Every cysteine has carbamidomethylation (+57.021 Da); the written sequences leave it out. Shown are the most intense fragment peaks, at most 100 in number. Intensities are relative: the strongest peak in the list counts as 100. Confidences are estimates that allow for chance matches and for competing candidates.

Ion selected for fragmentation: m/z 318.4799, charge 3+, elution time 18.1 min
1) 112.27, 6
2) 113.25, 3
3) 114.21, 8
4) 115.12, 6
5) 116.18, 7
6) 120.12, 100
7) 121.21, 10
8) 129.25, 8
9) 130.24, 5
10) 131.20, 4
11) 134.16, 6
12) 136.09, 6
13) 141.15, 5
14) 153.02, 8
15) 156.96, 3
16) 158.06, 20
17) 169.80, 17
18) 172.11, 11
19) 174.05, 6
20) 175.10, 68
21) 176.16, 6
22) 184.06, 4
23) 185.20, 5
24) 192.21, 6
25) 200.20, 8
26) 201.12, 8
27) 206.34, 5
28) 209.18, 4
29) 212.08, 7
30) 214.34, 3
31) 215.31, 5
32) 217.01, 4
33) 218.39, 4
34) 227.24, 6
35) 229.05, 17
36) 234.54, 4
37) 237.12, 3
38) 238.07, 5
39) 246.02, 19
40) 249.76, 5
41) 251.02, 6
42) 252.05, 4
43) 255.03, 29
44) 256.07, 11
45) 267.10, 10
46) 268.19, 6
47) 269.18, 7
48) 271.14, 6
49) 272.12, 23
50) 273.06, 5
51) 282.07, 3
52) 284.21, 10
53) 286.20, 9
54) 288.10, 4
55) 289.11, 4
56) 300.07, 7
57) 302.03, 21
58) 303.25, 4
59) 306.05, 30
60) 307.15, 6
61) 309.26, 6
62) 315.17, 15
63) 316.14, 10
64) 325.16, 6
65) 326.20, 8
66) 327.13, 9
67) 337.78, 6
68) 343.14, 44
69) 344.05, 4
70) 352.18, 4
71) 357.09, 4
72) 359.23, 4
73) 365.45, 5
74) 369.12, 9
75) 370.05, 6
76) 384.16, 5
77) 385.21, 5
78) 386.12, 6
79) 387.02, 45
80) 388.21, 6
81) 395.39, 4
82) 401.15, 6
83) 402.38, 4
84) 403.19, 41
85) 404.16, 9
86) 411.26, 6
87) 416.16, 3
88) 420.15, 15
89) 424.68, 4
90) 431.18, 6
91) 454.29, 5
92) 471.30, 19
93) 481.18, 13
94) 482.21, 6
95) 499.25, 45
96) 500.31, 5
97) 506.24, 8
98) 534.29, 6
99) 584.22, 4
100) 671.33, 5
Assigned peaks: y1 at 175.10 | y2 at 306.05 | y3 at 420.15 | y4²⁺ at 284.21 | b2 at 272.12 | b3 at 387.02 | b4 at 534.29 | y1-NH3 at 158.06 | b2-NH3 at 255.03 | b3-H2O at 369.12 | imm. F at 120.12 | b3 isotope at 388.21
Assignment: DRDFNMR
ID confidence: high
Not ruled out: none found
Mods: none
Mass error: -0.7 ppm
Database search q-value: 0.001
Protein: Fructose-1,6-bisphosphatase class 1 (fbp, A9W1C8)
Residues: 231-237
Protein's organism: Methylorubrum extorquens
Precursor neutral mass: 952.418 Da
Order not fixed by the main ion series: D1-R2

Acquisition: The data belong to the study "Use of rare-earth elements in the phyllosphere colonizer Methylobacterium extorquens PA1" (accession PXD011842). Species sampled: Methylorubrum extorquens PA1. Sample conditions: strain: PA1; material: bacterial cells. Proteolysis was carried out with trypsin. Fragmentation was carried out by HCD, with Orbitrap Fusion as the instrument. Fragments were measured at unit resolution, so match them within 0.5 m/z.